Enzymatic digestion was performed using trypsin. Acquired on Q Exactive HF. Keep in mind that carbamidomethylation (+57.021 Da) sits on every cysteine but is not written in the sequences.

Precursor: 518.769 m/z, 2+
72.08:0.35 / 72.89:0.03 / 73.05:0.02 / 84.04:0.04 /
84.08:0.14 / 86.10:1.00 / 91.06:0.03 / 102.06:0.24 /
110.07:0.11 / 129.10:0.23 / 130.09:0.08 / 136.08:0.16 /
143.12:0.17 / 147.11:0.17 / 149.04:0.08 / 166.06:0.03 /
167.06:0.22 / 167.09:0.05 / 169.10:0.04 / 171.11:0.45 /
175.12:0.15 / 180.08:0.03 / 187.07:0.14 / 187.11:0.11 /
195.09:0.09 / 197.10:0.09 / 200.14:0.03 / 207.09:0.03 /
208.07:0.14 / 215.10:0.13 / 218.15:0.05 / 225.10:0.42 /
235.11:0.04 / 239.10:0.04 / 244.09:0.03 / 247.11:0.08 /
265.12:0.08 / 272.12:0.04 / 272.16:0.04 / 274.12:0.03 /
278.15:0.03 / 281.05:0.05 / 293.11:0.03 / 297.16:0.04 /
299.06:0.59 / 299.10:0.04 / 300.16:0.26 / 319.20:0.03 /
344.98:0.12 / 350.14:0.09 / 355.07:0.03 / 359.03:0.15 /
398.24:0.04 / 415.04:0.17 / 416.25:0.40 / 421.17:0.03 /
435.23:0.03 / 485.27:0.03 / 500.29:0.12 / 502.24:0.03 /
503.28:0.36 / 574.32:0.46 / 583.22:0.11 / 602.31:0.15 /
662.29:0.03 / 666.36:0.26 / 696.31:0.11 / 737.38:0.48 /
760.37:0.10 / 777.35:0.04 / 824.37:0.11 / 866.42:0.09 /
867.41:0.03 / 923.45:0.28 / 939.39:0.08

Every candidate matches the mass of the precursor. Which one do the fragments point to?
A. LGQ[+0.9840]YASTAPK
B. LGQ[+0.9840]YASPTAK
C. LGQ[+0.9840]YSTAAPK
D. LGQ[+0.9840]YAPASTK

Candidate B.

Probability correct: 99%
Fragment ions: 86.10 is imm. L/I; 737.38 is y7; 574.32 is y6; 171.11 is b2; 416.25 is y4; 503.28 is y5; 923.45 is y9; 300.16 is b3; 129.10 is y1-H2O; 143.12 is a2; 147.11 is y1; 136.08 is imm. Y; 84.08 is imm. K-NH3; 187.07 is int. GQ[+0.9840]; 866.42 is y8; 350.14 is int. GQ[+0.9840]Y; 130.09 is y1-NH3; 265.12 is int. Q[+0.9840]Y-CO; 218.15 is y2; 272.16 is a3; 398.24 is y4-H2O; 235.11 is int. YA; 319.20 is y3; 485.27 is y5-H2O; 421.17 is int. GQ[+0.9840]YA; 293.11 is int. Q[+0.9840]Y; 200.14 is y2-H2O